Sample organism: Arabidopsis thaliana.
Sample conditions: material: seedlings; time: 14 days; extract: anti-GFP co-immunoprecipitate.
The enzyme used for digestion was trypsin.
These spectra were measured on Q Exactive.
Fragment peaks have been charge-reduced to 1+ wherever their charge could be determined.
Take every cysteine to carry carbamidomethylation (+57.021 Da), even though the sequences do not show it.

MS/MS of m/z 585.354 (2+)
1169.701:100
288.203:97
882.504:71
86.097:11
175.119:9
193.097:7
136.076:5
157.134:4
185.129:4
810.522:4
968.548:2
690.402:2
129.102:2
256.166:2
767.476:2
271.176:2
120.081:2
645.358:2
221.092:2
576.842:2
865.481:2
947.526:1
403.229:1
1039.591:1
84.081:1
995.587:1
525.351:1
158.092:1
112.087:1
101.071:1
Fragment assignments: 86.10 immonium L/I | 112.09 immonium R-NH3 | 157.13 a(2) | 158.09 y(1)-NH3 | 175.12 y(1) | 185.13 b(2) | 256.17 b(3) | 271.18 y(2)-NH3 | 288.20 y(2) | 403.23 y(3) | 525.35 b(5) | 576.84 precursor-NH3(2+) | 645.36 y(5) | 767.48 b(7) | 865.48 b(8)-NH3 | 882.50 b(8) | 968.55 y(8)-NH3 | 995.59 b(9) | 1039.59 y(9)-NH3 | 1169.70 precursor
Best candidate: LAALRLEDLR
ID confidence: firm, 99%
Lower-ranked matches: none
Formula: C51H92N16O15; Calculated mass: 1168.6928 Da; Bond coverage: 6 of 9; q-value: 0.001; Measured neutral mass: 1168.693 Da; Peptide ends: one end was not made by the enzyme